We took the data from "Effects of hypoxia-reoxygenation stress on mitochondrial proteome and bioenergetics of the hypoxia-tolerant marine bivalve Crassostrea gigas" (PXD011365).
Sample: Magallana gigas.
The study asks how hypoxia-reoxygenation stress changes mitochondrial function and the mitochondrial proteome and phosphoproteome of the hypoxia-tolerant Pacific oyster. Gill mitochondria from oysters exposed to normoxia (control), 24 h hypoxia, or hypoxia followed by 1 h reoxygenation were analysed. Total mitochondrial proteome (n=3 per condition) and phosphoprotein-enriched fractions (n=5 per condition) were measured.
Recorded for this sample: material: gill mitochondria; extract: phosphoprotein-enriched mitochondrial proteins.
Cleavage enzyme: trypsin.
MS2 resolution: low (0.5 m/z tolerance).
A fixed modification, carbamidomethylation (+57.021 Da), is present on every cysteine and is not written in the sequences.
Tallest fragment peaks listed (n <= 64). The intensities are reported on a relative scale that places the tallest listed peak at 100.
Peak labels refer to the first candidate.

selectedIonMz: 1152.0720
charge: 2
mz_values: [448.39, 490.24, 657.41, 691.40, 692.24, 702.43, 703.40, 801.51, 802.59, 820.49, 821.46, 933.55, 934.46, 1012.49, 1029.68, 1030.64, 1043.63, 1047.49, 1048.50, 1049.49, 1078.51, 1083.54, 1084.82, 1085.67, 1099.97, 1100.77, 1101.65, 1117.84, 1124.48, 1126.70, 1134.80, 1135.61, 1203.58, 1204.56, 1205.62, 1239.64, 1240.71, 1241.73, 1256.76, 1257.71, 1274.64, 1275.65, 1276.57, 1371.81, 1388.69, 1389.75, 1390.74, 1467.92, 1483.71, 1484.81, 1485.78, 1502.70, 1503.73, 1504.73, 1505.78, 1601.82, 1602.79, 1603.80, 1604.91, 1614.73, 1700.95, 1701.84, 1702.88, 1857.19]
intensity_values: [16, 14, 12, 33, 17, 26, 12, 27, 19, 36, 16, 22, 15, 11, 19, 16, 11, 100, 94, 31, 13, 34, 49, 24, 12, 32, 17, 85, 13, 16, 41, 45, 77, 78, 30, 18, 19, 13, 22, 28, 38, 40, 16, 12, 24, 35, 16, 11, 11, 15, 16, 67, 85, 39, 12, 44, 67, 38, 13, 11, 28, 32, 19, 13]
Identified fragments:
- y3, 448.39
- y5, 691.40
- y6, 820.49
- y7, 933.55
- y8, 1047.49
- y10, 1203.58
- y11, 1274.64
- y12, 1388.69
- y13, 1502.70
- y14, 1601.82
- y15, 1700.95
- y20++, 1078.51
- b5, 490.24
- b7, 702.43
- b8, 801.51
- b10, 1029.68
- b13, 1256.76
- b15, 1483.71
- y11-NH3, 1257.71
- y13-H2O, 1484.81
- y13-NH3, 1485.78
- b11-NH3, 1083.54
- b13-NH3, 1239.64
- b10-NH3 or y18-H2O++, 1012.49
- y5 isotope, 692.24
- b7 isotope, 703.40
- y6 isotope, 821.46
- y7 isotope, 934.46
- y15 isotope, 1701.84
Match: FGGLDIVVNNAGVNLENESWR - 99%
Chemical formula: C101H155N29O33; Theoretical neutral mass: 2302.1342 Da; Mass error: -2.1 ppm; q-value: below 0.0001; Stretches of unproven order: G2-D5, G12-V13, N17-E18, S19-R21